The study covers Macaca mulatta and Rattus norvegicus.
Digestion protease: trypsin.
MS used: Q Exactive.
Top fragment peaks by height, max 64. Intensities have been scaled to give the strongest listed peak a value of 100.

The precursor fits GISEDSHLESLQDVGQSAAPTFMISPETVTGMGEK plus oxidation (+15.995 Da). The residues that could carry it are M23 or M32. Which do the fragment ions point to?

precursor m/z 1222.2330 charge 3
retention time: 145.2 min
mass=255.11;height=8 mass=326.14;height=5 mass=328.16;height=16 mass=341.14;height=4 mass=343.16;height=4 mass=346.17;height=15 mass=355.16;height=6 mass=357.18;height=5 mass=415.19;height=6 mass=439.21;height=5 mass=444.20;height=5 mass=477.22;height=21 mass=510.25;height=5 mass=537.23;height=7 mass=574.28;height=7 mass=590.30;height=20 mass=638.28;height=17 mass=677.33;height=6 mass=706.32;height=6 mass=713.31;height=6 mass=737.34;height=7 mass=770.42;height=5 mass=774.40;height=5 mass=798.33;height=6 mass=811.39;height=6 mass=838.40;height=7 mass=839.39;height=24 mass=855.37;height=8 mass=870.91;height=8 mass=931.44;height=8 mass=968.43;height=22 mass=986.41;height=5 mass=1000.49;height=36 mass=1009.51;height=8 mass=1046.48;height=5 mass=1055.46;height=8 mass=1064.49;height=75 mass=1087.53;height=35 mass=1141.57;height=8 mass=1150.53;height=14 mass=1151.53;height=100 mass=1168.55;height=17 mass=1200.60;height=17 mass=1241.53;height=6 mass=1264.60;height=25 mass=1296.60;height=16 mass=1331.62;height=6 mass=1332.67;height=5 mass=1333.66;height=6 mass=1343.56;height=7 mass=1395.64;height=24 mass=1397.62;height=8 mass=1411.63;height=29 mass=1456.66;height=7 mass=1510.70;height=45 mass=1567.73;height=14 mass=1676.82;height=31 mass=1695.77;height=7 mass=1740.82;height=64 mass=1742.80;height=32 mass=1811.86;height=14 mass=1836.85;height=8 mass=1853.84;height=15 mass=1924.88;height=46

The answer is M32, corresponding to GISEDSHLESLQDVGQSAAPTFMISPETVTGM(+15.99)GEK. M32 fits y10 at 1064.49, y11 at 1151.53 and y12 at 1264.60; the alternative, M23, fails to.

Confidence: very high, 99%
Annotated peaks: y11 (1151.53) | y10 (1064.49) | y16 (1740.82) | b19 (1924.88) | b14 (1510.70) | y10-CH4SO (1000.49) | y11-CH4SO (1087.53) | y16-CH4SO (1676.82) | b13 (1411.63) | y12 (1264.60) | y13 (1395.64) | b8 (839.39) | b9 (968.43) | int PTFM (477.22) | int PTFMI (590.30) | y6 (638.28) | b11 (1168.55) | y12-CH4SO (1200.60) | int PTF-H2O (328.16) | b12 (1296.60) | int PTF (346.17) | b18 (1853.84) | y17 (1811.86) | b15 (1567.73) | b11-H2O (1150.53) | y16++ (870.91) | b10 (1055.46) | b18-NH3 (1836.85) | y5 (537.23) | y6-CH4SO (574.28) | y8 (838.40) | y7 (737.34) | b16 (1695.77) | b13++ (706.32) | int PTFMIS (677.33) | a8 (811.39) | y10-H2O (1046.48) | int LQD (357.18) | int QDV (343.16)